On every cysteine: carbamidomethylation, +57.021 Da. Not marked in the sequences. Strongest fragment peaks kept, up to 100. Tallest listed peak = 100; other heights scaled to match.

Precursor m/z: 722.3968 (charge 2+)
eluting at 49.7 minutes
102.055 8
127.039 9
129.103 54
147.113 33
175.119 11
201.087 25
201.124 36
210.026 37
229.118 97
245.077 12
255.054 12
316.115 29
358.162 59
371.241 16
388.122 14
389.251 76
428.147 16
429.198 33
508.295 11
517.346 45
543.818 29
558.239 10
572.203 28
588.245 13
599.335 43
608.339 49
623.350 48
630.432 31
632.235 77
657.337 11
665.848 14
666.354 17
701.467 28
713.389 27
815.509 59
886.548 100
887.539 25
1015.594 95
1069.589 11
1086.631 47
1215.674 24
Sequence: LDEAEANALKGGKK, 0.99
Modified residues: none
Molecular formula: C61H106N18O22
Monoisotopic mass: 1442.7729 Da
Precursor error: +4.2 ppm
Explained intensity: 80%
Backbone bonds with an ion: 11 of 13
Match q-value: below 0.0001
Matched peaks: 886.55 y9 | 229.12 b2 | 1015.59 y10 | 389.25 y4 | 815.51 y8 | 358.16 b3 | 129.10 y1-H2O | 608.34 y12++ | 1086.63 y11 | 517.35 y5 | 599.34 y12-H2O++ | 201.12 a2 | 147.11 y1 | 429.20 b4 | 630.43 y6 | 316.12 internal-DEA | 543.82 y11++ | 701.47 y7 | 713.39 precursor-H2O++ | 201.09 internal-EA | 1215.67 y12 | 666.35 y13++ isotope | 371.24 y4-H2O | 665.85 y13++ | 245.08 internal-DE | 508.30 y10++ | 657.34 y13-NH3++ | 1069.59 y11-NH3 | 558.24 b5 | 102.06 imm(E)

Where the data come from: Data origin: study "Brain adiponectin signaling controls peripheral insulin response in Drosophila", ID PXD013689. Sample origin: Drosophila melanogaster. Sample conditions: material: whole larvae lysate; extract: anti-Myc immunoprecipitation. Protein digestion was performed with trypsin. The peptides were measured on Q Exactive.